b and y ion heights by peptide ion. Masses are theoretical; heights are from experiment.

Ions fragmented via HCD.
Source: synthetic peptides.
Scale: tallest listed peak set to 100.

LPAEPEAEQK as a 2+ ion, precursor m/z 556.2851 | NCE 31
147.113 32 y1
211.144 16 b2
275.171 8 y2
282.181 8 b3
351.177 5 y6++
411.224 15 b4
499.743 100 y9++
701.346 55 y6
708.356 8 b7
830.389 12 y7
901.426 26 y8
998.479 14 y9

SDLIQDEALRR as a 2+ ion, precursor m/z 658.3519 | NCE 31
175.119 20 y1
203.066 5 b2
316.150 37 b3
322.696 24 y5++
380.209 3 y6++
429.234 7 b4
444.238 6 y7++
500.780 9 y8++
515.341 5 y4
557.322 100 y9++
614.836 3 y10++
644.384 18 y5
672.320 3 b6
759.411 3 y6
801.362 1 b7
887.469 6 y7
1000.553 3 y8
1141.585 8 b10

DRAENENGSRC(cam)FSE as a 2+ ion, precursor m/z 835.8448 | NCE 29
148.060 2 y1
235.092 7 y2
272.135 6 b2
343.172 1 b3
382.161 2 y3
472.215 10 b4
542.192 2 y4
565.253 11 b10++
586.258 2 b5
645.268 5 b11++
698.293 4 y5
715.301 8 b6
718.802 3 b12++
762.318 11 b13++
778.331 100 y13++
785.325 2 y6
829.344 5 b7
842.346 6 y7
956.389 10 y8
973.397 3 b9
1085.432 2 y9
1199.475 8 y10
1399.554 3 y12

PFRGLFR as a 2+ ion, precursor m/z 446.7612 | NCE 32
175.119 100 y1
245.128 19 b2
322.187 8 y2
324.701 20 y5++
398.235 25 y6++
401.230 10 b3
492.293 51 y4
571.335 26 b5
718.404 36 b6

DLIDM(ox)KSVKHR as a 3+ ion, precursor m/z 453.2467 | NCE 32
175.119 41 y1
229.118 35 b2
312.178 25 y2
313.690 3 y5++
342.202 2 b3
377.738 13 y6++
440.273 23 y3
451.255 55 y7++
508.769 85 y8++
539.341 16 y4
565.311 100 y9++
592.311 3 b10++
621.853 2 y10++
626.373 59 y5
754.468 22 y6
901.504 2 y7
1016.531 3 y8

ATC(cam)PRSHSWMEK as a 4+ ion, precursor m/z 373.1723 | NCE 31
147.113 54 y1
173.092 10 b2
276.155 22 y2
340.657 4 y5++
386.522 6 y9+++
407.196 28 y3
409.187 3 y6++
439.866 14 y10+++
449.203 2 b8++
473.548 4 y11+++
530.753 4 y8++
579.280 100 y9++
593.275 14 y4
659.295 18 y10++
680.307 18 y5
904.398 1 y7

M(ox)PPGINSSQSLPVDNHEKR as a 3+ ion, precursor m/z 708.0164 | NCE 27
175.119 10 y1
245.095 11 b2
303.214 8 y2
342.183 8 y5++
497.757 39 y8++
512.254 7 b5
554.299 7 y9++
683.358 13 y5
805.898 14 y14++
890.950 14 y16++
939.477 100 y17++
988.003 13 y18++
994.506 80 y8
1128.535 7 b11
1194.623 8 y10

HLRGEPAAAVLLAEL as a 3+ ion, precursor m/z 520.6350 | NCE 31
132.102 13 y1
251.150 1 b2
261.145 3 y2
332.182 2 y3
381.206 1 b7++
416.725 6 b8++
452.243 59 b9++
501.778 100 b10++
558.320 55 b11++
593.315 1 b5
614.862 11 b12++
650.380 5 b13++
655.377 5 y13++
714.902 1 b14++
761.405 1 b7
832.442 1 b8
903.480 9 b9
1002.548 9 b10
1115.632 4 b11

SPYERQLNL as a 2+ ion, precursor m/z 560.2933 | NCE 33
132.102 15 y1
185.092 37 b2
246.145 20 y2
317.153 1 b5++
348.155 9 b3
359.229 1 y3
381.182 17 b6++
437.725 12 b7++
477.198 4 b4
487.287 1 y4
494.746 11 b8++
516.777 28 y8++
633.299 14 b5
643.389 22 y5
761.358 29 b6
772.431 51 y6
874.442 38 b7
935.495 100 y7
988.485 19 b8
1032.547 8 y8

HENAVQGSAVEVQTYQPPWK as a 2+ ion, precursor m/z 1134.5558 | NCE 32
267.109 18 b2
333.192 4 y2
381.152 6 b3
430.245 14 y3
452.189 15 b4
527.298 100 y4
551.257 22 b5
638.322 4 y10++
655.356 4 y5
679.316 9 b6
736.337 3 b7
818.420 4 y6
894.406 8 b9
919.467 7 y7
993.475 10 b10
1047.526 7 y8
1122.517 7 b11
1146.594 3 y9
1221.586 10 b12
1275.637 6 y10
1349.644 5 b13
1374.705 5 y11
1445.742 6 y12
1532.774 4 y13
1589.796 9 y14
1613.755 4 b15
1717.854 6 y15
1741.814 17 b16
1816.923 3 y16

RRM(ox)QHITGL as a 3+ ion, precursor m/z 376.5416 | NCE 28
132.102 46 y1
189.123 41 y2
290.171 19 y3
363.185 100 b5++
419.727 24 b6++
470.251 18 b7++
498.761 36 b8++